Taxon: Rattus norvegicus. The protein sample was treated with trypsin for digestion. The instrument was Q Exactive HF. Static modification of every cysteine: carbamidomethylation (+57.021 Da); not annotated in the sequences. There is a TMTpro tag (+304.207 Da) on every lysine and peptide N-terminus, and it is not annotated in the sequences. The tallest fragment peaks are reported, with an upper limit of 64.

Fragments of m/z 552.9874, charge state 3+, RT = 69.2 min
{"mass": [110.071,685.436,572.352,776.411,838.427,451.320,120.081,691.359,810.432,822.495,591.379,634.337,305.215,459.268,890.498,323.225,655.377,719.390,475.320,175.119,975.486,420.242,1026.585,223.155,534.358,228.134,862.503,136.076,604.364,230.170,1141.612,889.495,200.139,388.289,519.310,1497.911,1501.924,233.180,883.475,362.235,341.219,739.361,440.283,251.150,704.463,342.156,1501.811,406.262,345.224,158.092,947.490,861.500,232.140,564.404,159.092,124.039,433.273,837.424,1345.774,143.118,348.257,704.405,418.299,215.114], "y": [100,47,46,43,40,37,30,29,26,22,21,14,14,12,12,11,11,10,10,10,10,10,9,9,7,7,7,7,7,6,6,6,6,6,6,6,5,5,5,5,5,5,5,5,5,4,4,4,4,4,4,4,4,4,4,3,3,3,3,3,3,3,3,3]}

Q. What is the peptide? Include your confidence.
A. GLEDGLLGM[Oxidation]K
Est. probability: 99%

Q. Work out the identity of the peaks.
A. 305.22 (intact tag), 362.24 (b1), 451.32 (y1), 475.32 (b2), 534.36 (y2-CH4SO), 591.38 (y3-CH4SO), 604.36 (b3), 655.38 (y3), 704.46 (y4-CH4SO), 719.39 (b4), 776.41 (b5), 861.50 (a6), 889.50 (b6)

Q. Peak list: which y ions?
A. y1 and y3.

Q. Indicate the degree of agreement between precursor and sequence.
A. -0.6 ppm, based on a calculated m/z of 552.9877.